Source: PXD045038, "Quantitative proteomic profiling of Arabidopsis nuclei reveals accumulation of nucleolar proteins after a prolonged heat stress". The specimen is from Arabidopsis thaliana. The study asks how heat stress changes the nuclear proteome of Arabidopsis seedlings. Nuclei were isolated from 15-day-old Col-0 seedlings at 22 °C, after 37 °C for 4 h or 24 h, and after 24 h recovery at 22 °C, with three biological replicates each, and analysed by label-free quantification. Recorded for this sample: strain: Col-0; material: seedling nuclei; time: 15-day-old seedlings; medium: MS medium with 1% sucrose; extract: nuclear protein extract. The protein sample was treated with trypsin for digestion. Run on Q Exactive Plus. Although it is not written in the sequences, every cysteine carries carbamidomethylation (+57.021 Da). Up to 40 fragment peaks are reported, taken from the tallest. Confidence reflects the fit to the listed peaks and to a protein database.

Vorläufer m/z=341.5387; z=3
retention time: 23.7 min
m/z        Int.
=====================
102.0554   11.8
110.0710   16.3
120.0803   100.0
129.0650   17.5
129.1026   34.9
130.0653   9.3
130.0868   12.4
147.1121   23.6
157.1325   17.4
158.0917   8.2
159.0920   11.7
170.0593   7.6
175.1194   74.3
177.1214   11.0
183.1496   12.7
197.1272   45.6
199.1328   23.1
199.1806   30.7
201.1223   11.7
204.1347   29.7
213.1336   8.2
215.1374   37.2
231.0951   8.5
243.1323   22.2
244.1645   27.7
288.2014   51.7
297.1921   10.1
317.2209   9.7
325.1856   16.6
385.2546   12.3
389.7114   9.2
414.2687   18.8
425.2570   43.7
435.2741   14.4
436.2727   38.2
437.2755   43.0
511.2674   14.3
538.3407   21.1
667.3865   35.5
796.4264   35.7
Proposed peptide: IIEEIHIR
P(correct): 99%
Chemical formula: C46H79N13O13; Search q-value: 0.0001
Ion assignments:
ion	m/z
y1	175.1194
y2	288.2014
y3	425.2570
y6	796.4264
y5	667.3865
a2	199.1806
y4	538.3407
y5-H2O++	325.1856
immonium H	110.0710
immonium E	102.0554
y6-H2O++	389.7114
y1-NH3	158.0917
y3++	213.1336